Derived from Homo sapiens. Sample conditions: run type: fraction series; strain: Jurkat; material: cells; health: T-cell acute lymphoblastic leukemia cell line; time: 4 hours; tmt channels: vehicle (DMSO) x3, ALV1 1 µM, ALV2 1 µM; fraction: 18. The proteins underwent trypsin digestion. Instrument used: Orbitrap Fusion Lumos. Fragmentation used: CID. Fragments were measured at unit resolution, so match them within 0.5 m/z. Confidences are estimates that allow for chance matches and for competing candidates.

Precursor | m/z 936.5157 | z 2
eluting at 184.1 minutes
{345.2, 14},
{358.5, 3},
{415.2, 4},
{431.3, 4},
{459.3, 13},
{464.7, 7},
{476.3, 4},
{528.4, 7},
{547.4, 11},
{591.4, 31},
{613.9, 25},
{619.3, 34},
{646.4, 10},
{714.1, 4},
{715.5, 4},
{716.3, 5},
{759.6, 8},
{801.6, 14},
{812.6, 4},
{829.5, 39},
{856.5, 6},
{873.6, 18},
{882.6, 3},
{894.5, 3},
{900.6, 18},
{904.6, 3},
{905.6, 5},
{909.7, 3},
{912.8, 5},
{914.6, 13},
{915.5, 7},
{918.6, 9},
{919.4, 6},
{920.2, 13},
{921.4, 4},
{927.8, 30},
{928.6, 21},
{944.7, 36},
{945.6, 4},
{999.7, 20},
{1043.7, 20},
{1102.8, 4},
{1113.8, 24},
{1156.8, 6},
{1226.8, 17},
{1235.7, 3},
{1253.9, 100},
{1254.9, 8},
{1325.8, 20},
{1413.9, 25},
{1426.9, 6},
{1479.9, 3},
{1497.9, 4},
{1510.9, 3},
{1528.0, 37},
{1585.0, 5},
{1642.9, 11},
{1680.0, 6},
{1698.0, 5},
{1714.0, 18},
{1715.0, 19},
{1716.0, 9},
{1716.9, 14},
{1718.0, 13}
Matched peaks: y5 547.4 | y6 +V 646.4 | y7 +L 759.6 | y8 +N 873.6 | y9 +A 944.7 | y10 +V 1043.7 | y11 +L 1156.8 | y12 +P 1253.9 | y13 +C[Carbamidomethyl] 1413.9 | y14 +N 1528.0 | b1 +[TMT6plex]-D 345.2 | b2 +N 459.3 | b3 +C[Carbamidomethyl] 619.3 | b4 +P 716.3 | b5 +L 829.5 | b6 +V 928.6 | b7 +A 999.7 | b8 +N 1113.8 | b9 +L 1226.8 | b10 +V 1325.8 | b11 +T 1426.9 | b12 +A 1497.9 | b13 +S 1585.0 | b14 +L 1698.0 | y3-NH3 358.5 | y8-NH3 856.5 | y14-NH3 1510.9 | b5-NH3 812.6 | b12-H2O 1479.9 | b14-H2O 1680.0 | a2 431.3 | a3 591.4 | a5 801.6 | a6 900.6 | precursor-H2O(2+) 927.8 | y9 13C 945.6 | y12 13C 1254.9
Top hit: [TMT6plex]-DNC[Carbamidomethyl]PLVANLVTASLR
Probability: 99%
Modified residues: a TMT 6/10/11-plex tag on the N-terminus and carbamidomethylation on C3; Chemical formula: C77[13C]4H139N22[15N]O25S; Theoretical neutral mass: 1871.0138 Da; Bond coverage: 14 of 14; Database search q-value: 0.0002; Neutral mass: 1871.017 Da